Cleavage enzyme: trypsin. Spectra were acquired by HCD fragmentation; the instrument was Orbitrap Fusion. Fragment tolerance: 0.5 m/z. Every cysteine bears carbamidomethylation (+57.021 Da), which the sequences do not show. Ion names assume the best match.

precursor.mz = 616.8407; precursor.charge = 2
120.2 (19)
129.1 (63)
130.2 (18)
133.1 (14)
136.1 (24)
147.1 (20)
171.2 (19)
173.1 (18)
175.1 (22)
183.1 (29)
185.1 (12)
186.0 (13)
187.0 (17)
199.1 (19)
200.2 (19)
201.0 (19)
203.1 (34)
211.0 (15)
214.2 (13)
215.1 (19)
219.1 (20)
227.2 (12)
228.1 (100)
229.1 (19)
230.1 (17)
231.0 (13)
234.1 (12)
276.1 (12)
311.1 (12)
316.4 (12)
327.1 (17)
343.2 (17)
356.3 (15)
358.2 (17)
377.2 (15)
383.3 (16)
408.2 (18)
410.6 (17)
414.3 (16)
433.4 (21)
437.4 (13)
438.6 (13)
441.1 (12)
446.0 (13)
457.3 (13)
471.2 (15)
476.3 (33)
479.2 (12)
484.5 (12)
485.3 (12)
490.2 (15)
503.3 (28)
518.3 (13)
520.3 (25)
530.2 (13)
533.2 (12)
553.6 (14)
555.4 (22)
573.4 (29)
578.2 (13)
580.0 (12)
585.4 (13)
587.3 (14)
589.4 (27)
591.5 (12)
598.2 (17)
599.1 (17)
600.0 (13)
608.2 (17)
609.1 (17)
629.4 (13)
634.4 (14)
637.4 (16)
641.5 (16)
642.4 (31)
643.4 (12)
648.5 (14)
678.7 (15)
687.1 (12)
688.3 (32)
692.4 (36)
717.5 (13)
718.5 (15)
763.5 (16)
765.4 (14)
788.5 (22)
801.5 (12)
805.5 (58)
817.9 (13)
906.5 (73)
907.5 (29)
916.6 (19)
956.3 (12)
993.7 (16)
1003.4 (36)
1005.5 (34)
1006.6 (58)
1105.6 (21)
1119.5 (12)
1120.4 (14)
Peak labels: y1-H2O 129.1, y1 147.1, a2 200.2, b2-NH3 211.0, b2 228.1, y2 276.1, y3 377.2, y4 476.3, y9 2+ 503.3, y5-H2O 573.4, b6 642.4, b6 isotope 643.4, y6 692.4, y7 805.5, y8 906.5, y8 isotope 907.5, y9 1005.5
Proposed sequence: LNVTLTDVTEK
Assignment confidence: almost certain
Mods: none
Monoisotopic mass: 1231.6660 Da
Mass error: +0.7 ppm
Cleavages seen: 9 of 10
Residues the ladder does not order: L1-N2